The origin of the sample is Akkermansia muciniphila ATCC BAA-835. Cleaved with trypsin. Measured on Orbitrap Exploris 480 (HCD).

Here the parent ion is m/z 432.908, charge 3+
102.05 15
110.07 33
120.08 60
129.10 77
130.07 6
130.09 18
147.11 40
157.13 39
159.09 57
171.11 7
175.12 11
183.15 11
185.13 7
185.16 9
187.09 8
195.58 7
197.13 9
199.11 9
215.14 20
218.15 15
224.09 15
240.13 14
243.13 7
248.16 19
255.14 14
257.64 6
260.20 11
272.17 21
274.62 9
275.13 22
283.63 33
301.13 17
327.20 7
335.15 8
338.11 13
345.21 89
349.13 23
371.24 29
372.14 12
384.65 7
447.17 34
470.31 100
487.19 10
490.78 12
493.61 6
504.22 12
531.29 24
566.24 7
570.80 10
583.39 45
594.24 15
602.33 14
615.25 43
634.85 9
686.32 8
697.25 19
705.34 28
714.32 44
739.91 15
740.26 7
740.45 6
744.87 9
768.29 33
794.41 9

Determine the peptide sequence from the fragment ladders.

The 3+ precursor ion, m/z 432.908, has neutral mass 1295.702 Da.

y ladder from the C-terminus, baseline water + proton = 19.018:
y1 175.12: +156.10 = R
y2 272.17: +97.05 = P
y3 371.24: +99.07 = V
y4 470.31: +99.07 = V
y5 583.39: +113.08 = L/I
Intact peptide (MH+) less the final y ion: 713.32 = a gap that this step does not resolve

The b series is read from the N-terminus and starts from a proton (1.007):
b2 301.13: +300.12 = tentatively H + Y, or N + W, order unknown
b 487.19: +186.06 = tentatively W, or A + D, or E + G, order unknown
b 615.25: +128.06 = Q
b 714.32: +99.07 = V

Result: <gap 300.12><gap 186.06>QVLVVPR, incomplete where a mass is shown. L stands for leucine or isoleucine, which have the same mass.

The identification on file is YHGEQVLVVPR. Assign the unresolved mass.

Gap 300.12 -> YH (300.122)
Gap 186.06 -> GE (186.064)
The whole peptide comes to 1295.699 Da, against 1295.702 measured.

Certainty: 99%
Assignments:
- 102.05: immonium E
- 110.07: immonium H
- 175.12: y1
- 255.14: y2-NH3
- 272.17: y2
- 301.13: b2
- 371.24: y3
- 470.31: y4
- 487.19: b4
- 583.39: y5
- 615.25: b5
- 686.32: a6
- 714.32: b6
Likely co-fragmented peptide: HHDGFCAWPTK (3+), giving y1 147.11, y2 248.16, b2 275.13, y3 345.21, b4 447.17, y4 531.29, b5 594.24, y5 602.33, b6 697.25, y6 705.34, b7 768.29